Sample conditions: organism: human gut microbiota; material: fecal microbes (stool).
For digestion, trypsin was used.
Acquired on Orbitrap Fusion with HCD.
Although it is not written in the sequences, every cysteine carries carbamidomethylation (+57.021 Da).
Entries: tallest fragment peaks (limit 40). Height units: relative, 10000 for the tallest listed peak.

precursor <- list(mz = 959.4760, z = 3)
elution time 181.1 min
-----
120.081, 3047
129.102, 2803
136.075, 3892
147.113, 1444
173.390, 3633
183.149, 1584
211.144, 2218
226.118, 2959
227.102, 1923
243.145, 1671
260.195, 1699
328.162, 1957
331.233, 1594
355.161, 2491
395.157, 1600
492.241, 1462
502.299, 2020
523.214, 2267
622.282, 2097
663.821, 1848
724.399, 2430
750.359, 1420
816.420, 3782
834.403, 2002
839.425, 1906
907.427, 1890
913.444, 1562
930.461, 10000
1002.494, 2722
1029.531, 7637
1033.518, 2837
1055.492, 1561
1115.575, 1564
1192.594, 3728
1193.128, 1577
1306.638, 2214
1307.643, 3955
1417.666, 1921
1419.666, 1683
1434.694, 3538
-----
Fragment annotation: 147.113 -> y1 +K, 260.195 -> y2 +L, 331.233 -> y3 +A, 502.299 -> y5 +GN, 816.420 -> y8 +GQE, 930.461 -> y9 +N, 1029.531 -> y10 +V, 1192.594 -> y11 +Y, 1306.638 -> y12 +N, 1434.694 -> y13 +Q, 724.399 -> b7, 839.425 -> b8 +D, 1002.494 -> b9 +Y, 1115.575 -> b10 +I, 129.102 -> y1-H2O, 913.444 -> y9-NH3, 1417.666 -> y13-NH3, 663.821 -> b12-NH3++, 834.403 -> b15-NH3++, 183.149 -> internal PL-CO, 211.144 -> internal PL, 243.145 -> internal NK, 328.162 -> internal NNV, 136.075 -> imm Y
Call: GDNKPLVDYINNVQNYVNGQEGNALK
Chance of being right: 99%
Alternatives: none close
Modifications: none; Explained intensity: 65%; Cleavages seen: 14 of 25; Measured neutral mass: 2875.406 Da